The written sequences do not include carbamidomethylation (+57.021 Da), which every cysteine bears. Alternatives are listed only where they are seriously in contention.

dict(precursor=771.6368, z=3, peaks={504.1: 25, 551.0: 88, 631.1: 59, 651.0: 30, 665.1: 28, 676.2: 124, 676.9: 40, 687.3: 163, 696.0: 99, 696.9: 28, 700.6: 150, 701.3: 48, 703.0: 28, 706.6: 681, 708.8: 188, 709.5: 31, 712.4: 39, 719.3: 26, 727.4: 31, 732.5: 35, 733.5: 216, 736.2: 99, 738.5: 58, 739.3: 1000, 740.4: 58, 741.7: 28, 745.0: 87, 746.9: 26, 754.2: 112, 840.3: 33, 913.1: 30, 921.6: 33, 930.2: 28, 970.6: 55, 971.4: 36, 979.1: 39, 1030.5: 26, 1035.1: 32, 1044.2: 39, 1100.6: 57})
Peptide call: KLDHFVCAECS[Phospho]S[Phospho]DDDVKK
ID confidence: 0.99
Formula: C89H143N25O39P2S2 | Monoisotopic mass: 2311.8892 Da | Precursor mass error: -0.3 ppm | Backbone bonds with an ion: 4 of 17 | Precursor neutral mass: 2311.889 Da | Order taken from the database: K1-D3, H4-E9, C10-S12, D15-K18
What each peak is: y6 719.3; y15++ 979.1; b9 1100.6; b9++ 551.0; b14++ 913.1; y6-H2O 701.3; y12-H3PO4++ 738.5; b15-H3PO4++ 921.6; b17-H3PO4++ 1035.1; precursor-H3PO4+++ 739.3

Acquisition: Taxon: Arabidopsis thaliana. Guard cell protoplasts, TCA precipitation, urea lysis, reduction/alkylation, Lys-C/trypsin digestion, HAMMOC titania phosphopeptide enrichment, nanoLC C18 (80 min gradient), LTQ-Orbitrap DDA. The sample: material: guard cell protoplasts; extract: phosphopeptide enrichment (HAMMOC titania). Peptides were produced with trypsin as the protease. The data come from LTQ Orbitrap. Fragment tolerance: 0.5 m/z.